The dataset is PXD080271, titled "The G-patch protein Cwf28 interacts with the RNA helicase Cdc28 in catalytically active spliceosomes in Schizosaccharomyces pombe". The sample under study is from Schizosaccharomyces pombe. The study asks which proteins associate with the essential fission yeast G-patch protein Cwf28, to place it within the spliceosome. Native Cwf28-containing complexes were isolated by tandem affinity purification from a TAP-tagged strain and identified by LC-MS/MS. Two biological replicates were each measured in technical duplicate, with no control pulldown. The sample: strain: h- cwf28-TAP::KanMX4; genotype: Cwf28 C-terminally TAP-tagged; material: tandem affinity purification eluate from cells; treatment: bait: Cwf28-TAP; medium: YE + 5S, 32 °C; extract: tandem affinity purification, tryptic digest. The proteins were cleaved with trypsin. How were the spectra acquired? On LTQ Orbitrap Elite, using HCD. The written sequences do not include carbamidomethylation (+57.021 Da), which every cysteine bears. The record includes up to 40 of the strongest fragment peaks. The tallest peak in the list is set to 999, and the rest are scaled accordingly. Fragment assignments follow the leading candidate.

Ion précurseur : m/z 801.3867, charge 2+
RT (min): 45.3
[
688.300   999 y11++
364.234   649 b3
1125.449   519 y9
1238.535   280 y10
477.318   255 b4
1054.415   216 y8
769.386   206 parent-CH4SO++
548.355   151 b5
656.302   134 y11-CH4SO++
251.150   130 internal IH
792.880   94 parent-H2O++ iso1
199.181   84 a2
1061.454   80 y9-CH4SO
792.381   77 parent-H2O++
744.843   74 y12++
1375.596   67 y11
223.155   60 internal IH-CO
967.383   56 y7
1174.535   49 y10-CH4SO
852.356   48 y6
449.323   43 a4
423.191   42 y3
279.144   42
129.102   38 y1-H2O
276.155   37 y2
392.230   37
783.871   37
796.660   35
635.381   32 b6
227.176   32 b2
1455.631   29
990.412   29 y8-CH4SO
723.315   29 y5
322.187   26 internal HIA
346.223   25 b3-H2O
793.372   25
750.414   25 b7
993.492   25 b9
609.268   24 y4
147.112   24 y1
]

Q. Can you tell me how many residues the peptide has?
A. 13 amino acid residues.

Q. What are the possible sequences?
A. IIHIASDENWM[Oxidation]EK - 99%